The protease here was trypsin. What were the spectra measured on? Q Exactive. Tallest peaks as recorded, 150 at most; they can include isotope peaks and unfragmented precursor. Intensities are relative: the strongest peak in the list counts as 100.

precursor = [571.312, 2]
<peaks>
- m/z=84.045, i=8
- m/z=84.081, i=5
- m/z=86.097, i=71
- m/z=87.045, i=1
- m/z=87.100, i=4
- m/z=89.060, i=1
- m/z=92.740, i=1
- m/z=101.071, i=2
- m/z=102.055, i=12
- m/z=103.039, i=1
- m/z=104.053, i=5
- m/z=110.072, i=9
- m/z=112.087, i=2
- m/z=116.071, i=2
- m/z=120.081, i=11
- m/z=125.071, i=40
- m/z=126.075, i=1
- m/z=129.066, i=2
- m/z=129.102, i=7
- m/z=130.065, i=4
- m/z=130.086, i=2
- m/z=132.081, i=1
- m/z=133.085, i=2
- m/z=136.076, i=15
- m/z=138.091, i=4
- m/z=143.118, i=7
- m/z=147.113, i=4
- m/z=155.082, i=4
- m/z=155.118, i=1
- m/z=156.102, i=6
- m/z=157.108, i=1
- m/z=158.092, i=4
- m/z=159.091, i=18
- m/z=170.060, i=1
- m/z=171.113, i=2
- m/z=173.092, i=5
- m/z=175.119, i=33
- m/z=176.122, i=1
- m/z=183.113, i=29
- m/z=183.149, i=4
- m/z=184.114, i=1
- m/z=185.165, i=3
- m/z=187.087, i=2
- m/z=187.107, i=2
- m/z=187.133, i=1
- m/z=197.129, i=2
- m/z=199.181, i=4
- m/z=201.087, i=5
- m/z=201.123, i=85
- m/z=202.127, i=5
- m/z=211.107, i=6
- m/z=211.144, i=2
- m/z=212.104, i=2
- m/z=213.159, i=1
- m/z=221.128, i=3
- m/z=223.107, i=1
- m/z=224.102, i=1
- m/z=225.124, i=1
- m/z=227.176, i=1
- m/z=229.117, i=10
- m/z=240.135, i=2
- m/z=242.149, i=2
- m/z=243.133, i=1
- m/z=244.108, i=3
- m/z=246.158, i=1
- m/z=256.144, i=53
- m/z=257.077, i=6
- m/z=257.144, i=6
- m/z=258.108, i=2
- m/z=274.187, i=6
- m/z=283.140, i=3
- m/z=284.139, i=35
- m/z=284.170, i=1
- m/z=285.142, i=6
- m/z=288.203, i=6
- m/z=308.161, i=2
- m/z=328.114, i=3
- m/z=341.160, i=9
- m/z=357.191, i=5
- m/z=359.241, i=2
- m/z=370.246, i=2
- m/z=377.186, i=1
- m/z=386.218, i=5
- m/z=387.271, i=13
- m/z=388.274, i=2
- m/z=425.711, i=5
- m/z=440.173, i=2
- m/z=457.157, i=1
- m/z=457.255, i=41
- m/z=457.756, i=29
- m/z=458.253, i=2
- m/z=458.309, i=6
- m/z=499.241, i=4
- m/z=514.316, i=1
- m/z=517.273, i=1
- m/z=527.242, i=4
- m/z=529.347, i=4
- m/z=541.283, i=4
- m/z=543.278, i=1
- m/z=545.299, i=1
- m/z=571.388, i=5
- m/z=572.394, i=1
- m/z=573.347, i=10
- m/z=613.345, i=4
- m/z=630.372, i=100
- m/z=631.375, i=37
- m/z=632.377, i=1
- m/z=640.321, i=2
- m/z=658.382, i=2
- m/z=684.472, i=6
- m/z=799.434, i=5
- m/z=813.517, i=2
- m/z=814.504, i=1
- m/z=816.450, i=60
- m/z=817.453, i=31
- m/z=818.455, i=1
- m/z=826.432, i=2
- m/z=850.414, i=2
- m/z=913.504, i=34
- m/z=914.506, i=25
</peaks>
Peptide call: EVPWGWLVR (99%)
Mods: none | Elemental formula: C56H80N14O12 | Calculated monoisotopic mass: 1140.6080 Da | Share of listed intensity explained: 72% | Backbone bonds with an ion: 7 of 8 | Neutral mass: 1140.609 Da
Assigned peaks: 84.045 -> immonium E-H2O; 86.097 -> immonium L/I; 87.100 -> immonium L/I M+1; 102.055 -> a1; 112.087 -> immonium R-NH3; 157.108 -> y1-H2O; 158.092 -> y1-NH3; 159.091 -> immonium W; 175.119 -> y1; 176.122 -> y1 M+1; 185.165 -> internal LV-CO; 197.129 -> internal VP; 201.123 -> a2; 202.127 -> a2 M+1; 211.107 -> b2-H2O; 213.159 -> internal LV; 229.117 -> b2; 244.108 -> internal WG; 256.144 -> internal PW-CO; 274.187 -> y2; 284.139 -> internal PW; 285.142 -> internal PW M+1; 308.161 -> b3-H2O; 341.160 -> internal PWG; 357.191 -> internal GWL; 370.246 -> y3-NH3; 387.271 -> y3; 388.274 -> y3 M+1; 457.255 -> y7++; 457.756 -> y7++ M+1; 527.242 -> internal PWGW; 573.347 -> y4; 613.345 -> y5-NH3; 630.372 -> y5; 631.375 -> y5 M+1; 632.377 -> y5 M+2; 640.321 -> internal PWGWL; 816.450 -> y6; 817.453 -> y6 M+1; 818.455 -> y6 M+2; 913.504 -> y7; 914.506 -> y7 M+1